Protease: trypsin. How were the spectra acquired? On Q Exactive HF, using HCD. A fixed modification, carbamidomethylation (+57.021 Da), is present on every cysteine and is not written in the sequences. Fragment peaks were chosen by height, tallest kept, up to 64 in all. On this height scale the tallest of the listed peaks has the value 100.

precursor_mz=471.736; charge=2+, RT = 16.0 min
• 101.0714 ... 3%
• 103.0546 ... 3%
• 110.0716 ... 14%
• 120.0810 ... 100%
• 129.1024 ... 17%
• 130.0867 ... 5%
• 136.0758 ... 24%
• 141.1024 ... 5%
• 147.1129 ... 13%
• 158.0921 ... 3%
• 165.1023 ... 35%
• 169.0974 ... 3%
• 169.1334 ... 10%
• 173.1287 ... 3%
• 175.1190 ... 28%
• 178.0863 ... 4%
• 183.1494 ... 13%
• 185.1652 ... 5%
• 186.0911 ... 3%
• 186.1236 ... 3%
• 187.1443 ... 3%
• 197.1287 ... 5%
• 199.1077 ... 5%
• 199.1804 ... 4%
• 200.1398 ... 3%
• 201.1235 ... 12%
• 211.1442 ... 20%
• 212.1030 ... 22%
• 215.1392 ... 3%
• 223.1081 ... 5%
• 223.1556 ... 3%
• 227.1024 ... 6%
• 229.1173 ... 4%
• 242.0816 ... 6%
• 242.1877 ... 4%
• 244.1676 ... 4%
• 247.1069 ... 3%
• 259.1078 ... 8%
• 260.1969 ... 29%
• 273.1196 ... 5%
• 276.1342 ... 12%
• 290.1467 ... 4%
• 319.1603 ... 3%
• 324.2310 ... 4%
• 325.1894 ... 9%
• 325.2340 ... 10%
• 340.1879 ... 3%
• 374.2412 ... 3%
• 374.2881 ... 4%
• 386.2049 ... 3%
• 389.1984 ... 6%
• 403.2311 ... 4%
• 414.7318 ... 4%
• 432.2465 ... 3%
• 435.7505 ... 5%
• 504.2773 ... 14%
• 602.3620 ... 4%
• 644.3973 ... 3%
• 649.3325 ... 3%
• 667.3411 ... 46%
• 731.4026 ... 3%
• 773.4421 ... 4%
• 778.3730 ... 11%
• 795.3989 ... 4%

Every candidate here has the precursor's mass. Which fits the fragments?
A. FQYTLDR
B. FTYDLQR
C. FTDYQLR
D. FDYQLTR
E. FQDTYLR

A fits best. The number of matched b and y ions is 7 for A, 2 for B, 2 for C, 2 for D and 4 for E.

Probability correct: 99%
Explained peaks: [(120.0810, "Imm-F"), (667.3411, "y5"), (175.1190, "y1"), (136.0758, "Imm-Y"), (504.2773, "y4"), (276.1342, "b2"), (201.1235, "internal LD-CO"), (778.3730, "y6-NH3"), (259.1078, "b2-NH3"), (389.1984, "y6-H2O++"), (197.1287, "internal TL-H2O"), (273.1196, "y2-NH3"), (403.2311, "y3"), (795.3989, "y6"), (229.1173, "internal LD"), (290.1467, "y2"), (101.0714, "Imm-Q"), (215.1392, "internal TL"), (187.1443, "internal TL-CO"), (158.0921, "y1-NH3"), (649.3325, "y5-H2O"), (386.2049, "y3-NH3")]